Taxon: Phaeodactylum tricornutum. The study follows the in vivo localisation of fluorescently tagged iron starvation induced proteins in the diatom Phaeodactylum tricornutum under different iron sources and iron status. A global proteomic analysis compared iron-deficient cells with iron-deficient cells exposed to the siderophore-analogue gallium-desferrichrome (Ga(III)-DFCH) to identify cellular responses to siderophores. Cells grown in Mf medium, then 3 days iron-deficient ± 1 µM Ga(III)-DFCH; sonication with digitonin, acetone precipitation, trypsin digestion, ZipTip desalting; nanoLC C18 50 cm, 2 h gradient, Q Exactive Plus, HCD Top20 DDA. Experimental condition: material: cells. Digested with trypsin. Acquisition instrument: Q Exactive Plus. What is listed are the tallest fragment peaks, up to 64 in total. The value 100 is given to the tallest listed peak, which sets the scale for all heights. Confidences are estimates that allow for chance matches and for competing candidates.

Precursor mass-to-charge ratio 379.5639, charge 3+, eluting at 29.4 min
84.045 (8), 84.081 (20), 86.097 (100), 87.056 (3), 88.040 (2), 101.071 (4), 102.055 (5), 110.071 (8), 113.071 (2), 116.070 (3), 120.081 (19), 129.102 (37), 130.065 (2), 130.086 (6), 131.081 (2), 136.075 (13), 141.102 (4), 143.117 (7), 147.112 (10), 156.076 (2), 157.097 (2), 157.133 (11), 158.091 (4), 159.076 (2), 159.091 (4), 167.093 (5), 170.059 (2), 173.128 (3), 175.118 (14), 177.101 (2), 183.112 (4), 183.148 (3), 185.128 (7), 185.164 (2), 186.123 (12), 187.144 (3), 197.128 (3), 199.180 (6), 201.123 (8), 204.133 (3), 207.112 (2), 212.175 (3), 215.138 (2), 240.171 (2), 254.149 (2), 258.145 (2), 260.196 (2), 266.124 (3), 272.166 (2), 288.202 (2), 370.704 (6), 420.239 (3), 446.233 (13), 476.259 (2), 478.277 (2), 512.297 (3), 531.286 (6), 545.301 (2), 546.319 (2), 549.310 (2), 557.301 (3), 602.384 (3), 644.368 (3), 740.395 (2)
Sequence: LALVH(cam)ALSQK (confidence 0.75)
Annotated peaks:
* 84.045 = immonium Q-NH3
* 84.081 = immonium K-NH3
* 86.097 = immonium L/I
* 101.071 = immonium Q
* 110.071 = immonium H
* 129.102 = y1-H2O
* 130.086 = y1-NH3
* 147.112 = y1
* 157.133 = a2
* 185.128 = b2
* 258.145 = y2-NH3
* 370.704 = y6²⁺
* 420.239 = y7²⁺
* 478.277 = internal ALVH(cam)
* 512.297 = y9²⁺
* 546.319 = y5
* 740.395 = y6